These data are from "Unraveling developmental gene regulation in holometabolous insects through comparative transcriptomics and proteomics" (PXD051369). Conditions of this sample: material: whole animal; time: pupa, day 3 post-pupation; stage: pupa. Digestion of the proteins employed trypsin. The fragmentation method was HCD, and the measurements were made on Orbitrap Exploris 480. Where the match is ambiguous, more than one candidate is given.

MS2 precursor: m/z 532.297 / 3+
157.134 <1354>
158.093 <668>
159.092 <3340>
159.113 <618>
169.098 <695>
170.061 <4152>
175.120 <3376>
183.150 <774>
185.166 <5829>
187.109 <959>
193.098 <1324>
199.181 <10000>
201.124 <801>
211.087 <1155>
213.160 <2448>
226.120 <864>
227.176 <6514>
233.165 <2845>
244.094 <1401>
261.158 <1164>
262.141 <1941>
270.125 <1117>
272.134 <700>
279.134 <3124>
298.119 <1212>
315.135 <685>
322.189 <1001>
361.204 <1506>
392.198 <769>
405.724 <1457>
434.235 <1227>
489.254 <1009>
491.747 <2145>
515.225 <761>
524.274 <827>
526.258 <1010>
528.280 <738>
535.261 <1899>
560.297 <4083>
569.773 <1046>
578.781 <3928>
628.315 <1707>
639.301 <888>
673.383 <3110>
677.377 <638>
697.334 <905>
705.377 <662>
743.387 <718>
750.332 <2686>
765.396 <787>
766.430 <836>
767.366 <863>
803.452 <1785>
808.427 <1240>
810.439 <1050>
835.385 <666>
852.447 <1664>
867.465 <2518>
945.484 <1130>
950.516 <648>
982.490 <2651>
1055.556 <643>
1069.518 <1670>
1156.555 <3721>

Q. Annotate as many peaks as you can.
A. 175.12 [y1 +R] | 361.20 [y2 +W] | 489.25 [y3 +Q] | 560.30 [y4 +A] | 673.38 [y5 +L] | 810.44 [y6 +H] | 405.72 [y6^2] | 867.47 [y7 +G] | 434.24 [y7^2] | 982.49 [y8 +D] | 491.75 [y8^2] | 1069.52 [y9 +S] | 535.26 [y9^2] | 1156.56 [y10 +S] | 578.78 [y10^2] | 628.32 [y11^2 +V] | 227.18 [b2 +IL] | 158.09 [y1-NH3] | 526.26 [y9-H2O^2] | 569.77 [y10-H2O^2] | 199.18 [a2] | 159.11 [int VS-CO] | 169.10 [int VS-H2O] | 185.17 [int IV-CO] | 187.11 [int VS] | 213.16 [int IV] | 322.19 [int HLA] | 159.09 [W immonium]

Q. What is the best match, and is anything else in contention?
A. {"ILIVSSDGHLAQWR": "confident"}

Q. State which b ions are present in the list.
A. b2.

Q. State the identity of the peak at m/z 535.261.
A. Ion: y9^2. m/z: 535.261. Corresponds to the last 9 residues (SDGHLAQWR), charge 2+.

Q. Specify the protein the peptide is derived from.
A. Poxin (H9JU86), residues 112 to 125 (shared; other genes: 3).

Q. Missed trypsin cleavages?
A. Missed sites: 0.